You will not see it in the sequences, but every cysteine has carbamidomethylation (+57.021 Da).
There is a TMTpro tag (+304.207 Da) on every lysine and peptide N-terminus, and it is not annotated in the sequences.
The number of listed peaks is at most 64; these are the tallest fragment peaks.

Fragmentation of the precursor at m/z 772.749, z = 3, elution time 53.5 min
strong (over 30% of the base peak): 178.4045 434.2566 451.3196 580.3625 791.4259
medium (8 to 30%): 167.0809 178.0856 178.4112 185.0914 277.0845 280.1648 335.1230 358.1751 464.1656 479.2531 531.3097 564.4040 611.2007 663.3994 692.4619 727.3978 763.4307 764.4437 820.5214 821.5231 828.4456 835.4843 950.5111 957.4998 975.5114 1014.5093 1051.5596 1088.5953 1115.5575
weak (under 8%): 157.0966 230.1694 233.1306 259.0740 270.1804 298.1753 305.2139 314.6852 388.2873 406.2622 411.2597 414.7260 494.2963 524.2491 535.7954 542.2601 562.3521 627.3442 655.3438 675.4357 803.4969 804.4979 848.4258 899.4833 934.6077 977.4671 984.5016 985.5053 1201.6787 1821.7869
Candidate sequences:
* EPPYPSILTDATM[Oxidation]EK (prob. 0.99)
Modified residues: oxidation on M13
Formula: C91[13C]14H168N18[15N]4O33S
Intensity explained: 69%
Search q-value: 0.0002
From protein: Pleckstrin homology domain-containing family M member 2 (PLEKHM2, Q8IWE5)
Location: 708-722
Species: Homo sapiens
Observed mass: 2315.225 Da
Fragment annotation:
791.4259	b4
451.3196	y1
434.2566	b1
580.3625	y2
531.3097	b2
957.4998	b6-H2O
764.4437	y4-CH4SO
727.3978	y3
167.0809	internal-PS-H2O
280.1648	internal-PSI-H2O
975.5114	b6
663.3994	y3-CH4SO
828.4456	y4
763.4307	a4
277.0845	internal-M[Oxidation]E
1088.5953	b7
1051.5596	y7-CH4SO
835.4843	y5-CH4SO
950.5111	y6-CH4SO
1115.5575	y7
1014.5093	y6
185.0914	internal-PS
358.1751	internal-PPY
298.1753	internal-PSI
899.4833	y5
542.2601	internal-PPYPS
305.2139	whole tag
259.0740	internal-M[Oxidation]E-H2O
562.3521	y2-H2O
414.7260	y4++
157.0966	internal-PS-CO
1201.6787	b8
411.2597	internal-PSIL
655.3438	internal-PPYPSI
406.2622	a1

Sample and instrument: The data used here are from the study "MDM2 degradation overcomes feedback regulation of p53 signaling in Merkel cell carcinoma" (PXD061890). Sample: Homo sapiens. The protease used was trypsin. The measurements used Orbitrap Fusion Lumos as the mass spectrometer and HCD for fragmentation.